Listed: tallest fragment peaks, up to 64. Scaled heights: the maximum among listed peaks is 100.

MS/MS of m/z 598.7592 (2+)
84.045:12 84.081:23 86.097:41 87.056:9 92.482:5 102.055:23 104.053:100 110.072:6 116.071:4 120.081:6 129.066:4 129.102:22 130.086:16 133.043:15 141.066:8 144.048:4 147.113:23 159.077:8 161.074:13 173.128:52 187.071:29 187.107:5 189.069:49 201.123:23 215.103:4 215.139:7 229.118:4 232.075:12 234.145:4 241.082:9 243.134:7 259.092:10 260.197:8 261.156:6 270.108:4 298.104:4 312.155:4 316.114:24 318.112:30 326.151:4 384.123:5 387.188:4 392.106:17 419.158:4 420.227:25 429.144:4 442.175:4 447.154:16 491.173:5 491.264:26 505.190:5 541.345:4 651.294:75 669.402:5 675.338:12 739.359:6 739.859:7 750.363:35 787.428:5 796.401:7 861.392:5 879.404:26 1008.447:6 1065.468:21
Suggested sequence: MGEEVC[Carbamidomethyl]AC[Carbamidomethyl]IK
Reliability: 0.99
PTMs: carbamidomethylation on C6 and carbamidomethylation on C8; Chemical formula: C47H81N13O17S3; Precursor error: +0.2 ppm; Cleavages seen: 9 of 9; From protein: Medium-chain acyl-CoA ligase ACSF2, mitochondrial (acsf2, A0A8C4DG55); Position in protein: 542-551; Taxon: Dicentrarchus labrax; Order taken from the database: none
Fragment assignments:
imm. E-H2O 84.045
imm. K-NH3 84.081
imm. L/I 86.097
imm. E 102.055
imm. M 104.053
y_1-H2O 129.102
y_1-NH3 130.086
imm. C(cam) 133.043
y_1 147.113
internal GE-CO 159.077
a_2 161.074
internal GE 187.071
b_2 189.069
internal EV-CO 201.123
internal EV 229.118
internal C[Carbamidomethyl]A 232.075
internal EE-H2O 241.082
internal EE 259.092
y_2 260.197
internal GEE-H2O 298.104
internal GEE 316.114
b_3 318.112
y_5^2 326.151
internal C[Carbamidomethyl]AC[Carbamidomethyl] 392.106
a_4 419.158
y_3 420.227
b_4-H2O 429.144
b_4 447.154
internal VC[Carbamidomethyl]AC[Carbamidomethyl] 491.173
y_4 491.264
internal C[Carbamidomethyl]AC[Carbamidomethyl]I 505.190
y_5 651.294
y_6 750.363
y_7-H2O 861.392
y_7 879.404
y_8 1008.447
y_9 1065.468

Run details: The sample was sourced from Dicentrarchus labrax. The peptides come from proteins digested with trypsin. For these measurements the instrument was Q Exactive.